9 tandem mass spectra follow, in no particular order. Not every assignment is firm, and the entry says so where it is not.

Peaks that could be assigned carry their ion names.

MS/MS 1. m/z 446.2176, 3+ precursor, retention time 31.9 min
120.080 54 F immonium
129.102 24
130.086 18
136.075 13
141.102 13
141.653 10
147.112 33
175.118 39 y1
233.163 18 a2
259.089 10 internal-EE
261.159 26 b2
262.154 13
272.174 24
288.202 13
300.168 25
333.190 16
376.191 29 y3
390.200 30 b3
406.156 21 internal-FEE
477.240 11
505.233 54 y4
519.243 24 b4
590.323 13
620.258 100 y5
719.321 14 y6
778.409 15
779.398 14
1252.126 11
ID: IFEEVVDENSR (almost certain)

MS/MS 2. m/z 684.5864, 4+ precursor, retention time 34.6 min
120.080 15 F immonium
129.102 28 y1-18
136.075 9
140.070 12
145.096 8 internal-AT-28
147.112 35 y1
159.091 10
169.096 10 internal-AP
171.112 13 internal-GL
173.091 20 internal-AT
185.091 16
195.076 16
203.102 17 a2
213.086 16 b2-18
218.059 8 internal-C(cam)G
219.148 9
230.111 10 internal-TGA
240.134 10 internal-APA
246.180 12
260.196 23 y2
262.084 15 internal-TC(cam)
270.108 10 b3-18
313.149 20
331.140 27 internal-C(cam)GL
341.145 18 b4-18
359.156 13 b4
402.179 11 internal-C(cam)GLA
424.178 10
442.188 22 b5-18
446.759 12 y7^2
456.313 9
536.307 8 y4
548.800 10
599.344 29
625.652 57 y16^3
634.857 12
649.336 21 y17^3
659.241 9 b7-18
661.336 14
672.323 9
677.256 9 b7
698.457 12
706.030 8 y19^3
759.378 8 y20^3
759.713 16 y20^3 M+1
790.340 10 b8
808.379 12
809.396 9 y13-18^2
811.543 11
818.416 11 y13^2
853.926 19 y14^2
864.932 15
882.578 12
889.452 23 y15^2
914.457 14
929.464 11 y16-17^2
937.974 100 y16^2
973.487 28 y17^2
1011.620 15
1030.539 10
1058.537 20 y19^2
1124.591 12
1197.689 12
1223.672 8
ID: ETGATC(cam)GLAPAAEQKNEDEKVFEIK (almost certain)

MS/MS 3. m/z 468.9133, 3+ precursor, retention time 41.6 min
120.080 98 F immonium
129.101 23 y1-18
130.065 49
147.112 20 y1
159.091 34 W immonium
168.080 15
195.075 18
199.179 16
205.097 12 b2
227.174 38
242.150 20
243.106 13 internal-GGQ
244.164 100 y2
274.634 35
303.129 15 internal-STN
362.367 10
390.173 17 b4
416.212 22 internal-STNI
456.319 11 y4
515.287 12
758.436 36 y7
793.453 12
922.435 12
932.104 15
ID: FGGQWASTNIVPK (almost certain)

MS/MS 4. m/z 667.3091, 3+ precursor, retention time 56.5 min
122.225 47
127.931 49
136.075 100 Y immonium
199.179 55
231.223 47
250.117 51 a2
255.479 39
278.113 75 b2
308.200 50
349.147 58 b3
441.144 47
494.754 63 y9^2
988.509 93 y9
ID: NYAYYYSSPADILNSMK (about even)

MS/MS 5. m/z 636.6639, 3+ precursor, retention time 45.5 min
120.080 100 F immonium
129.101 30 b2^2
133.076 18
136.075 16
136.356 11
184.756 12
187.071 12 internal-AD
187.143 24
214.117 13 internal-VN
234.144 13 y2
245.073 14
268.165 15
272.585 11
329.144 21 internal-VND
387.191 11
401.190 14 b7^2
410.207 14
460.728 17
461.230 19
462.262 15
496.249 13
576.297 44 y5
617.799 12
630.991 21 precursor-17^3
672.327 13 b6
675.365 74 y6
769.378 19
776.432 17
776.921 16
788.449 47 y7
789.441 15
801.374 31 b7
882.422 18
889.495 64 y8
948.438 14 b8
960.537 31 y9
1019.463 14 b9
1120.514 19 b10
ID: KKADNDEFATLVNDLSK (almost certain)

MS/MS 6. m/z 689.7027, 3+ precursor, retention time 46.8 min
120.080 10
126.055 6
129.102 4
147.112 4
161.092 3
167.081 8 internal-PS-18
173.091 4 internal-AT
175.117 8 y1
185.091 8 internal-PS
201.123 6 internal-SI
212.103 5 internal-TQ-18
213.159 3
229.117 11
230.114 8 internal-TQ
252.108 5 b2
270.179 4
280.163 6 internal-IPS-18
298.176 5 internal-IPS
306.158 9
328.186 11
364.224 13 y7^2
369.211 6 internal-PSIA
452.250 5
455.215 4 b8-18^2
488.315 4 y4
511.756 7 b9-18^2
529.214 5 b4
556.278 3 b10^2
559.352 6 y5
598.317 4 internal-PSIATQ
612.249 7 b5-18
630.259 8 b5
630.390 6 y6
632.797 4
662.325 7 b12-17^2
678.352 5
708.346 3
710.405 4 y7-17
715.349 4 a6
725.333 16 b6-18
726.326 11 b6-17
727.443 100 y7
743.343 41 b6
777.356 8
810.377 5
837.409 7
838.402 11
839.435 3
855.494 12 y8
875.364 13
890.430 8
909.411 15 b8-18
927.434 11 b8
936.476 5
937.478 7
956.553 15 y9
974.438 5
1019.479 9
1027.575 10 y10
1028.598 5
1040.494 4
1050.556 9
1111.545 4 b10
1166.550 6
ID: HNNYTIPSIATQPAASLIR (almost certain)

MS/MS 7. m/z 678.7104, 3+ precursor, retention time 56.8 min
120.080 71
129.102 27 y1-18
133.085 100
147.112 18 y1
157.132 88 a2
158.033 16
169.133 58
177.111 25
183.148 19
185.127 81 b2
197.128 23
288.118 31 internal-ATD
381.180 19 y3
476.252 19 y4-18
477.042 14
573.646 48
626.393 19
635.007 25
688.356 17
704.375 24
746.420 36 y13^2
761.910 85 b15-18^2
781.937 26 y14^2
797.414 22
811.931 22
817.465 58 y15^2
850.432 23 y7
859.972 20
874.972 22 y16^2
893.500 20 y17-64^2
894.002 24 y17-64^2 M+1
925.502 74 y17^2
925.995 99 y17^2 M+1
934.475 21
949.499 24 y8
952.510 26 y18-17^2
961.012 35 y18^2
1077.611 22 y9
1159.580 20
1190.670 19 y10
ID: LATDAASTILKVDQIIM(ox)SK (almost certain)

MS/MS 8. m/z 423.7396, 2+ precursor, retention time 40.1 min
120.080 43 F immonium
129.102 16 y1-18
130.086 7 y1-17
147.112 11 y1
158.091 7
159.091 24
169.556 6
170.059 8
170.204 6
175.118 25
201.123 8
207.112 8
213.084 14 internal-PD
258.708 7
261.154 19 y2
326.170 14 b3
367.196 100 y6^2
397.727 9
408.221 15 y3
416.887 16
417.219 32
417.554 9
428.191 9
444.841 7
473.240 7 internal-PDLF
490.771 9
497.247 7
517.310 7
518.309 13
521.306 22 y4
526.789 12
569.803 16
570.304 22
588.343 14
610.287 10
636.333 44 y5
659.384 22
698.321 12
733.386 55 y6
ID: LPDLFNK (almost certain)

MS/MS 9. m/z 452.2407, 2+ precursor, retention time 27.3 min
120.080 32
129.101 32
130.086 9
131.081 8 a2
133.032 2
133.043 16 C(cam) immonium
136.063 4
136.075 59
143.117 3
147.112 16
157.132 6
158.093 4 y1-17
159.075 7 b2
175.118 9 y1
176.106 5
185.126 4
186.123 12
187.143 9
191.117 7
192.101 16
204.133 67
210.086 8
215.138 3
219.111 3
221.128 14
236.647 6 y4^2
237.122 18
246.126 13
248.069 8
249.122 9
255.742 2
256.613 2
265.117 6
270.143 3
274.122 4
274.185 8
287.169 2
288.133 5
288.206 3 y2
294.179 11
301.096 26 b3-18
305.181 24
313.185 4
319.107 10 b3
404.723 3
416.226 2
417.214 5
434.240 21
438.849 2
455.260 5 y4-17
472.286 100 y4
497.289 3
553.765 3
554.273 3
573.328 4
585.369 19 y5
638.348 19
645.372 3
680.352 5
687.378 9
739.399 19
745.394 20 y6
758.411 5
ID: ASC(cam)IPSLR (almost certain)

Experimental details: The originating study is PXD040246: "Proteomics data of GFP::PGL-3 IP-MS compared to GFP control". The analysed material came from Caenorhabditis elegans. Sample details: material: embryos; treatment: heat stress (26 °C); extract: GFP-Trap immunoprecipitation. The protease used was trypsin. The peptide ions were fragmented by HCD; the mass spectrometer was Orbitrap Exploris 480.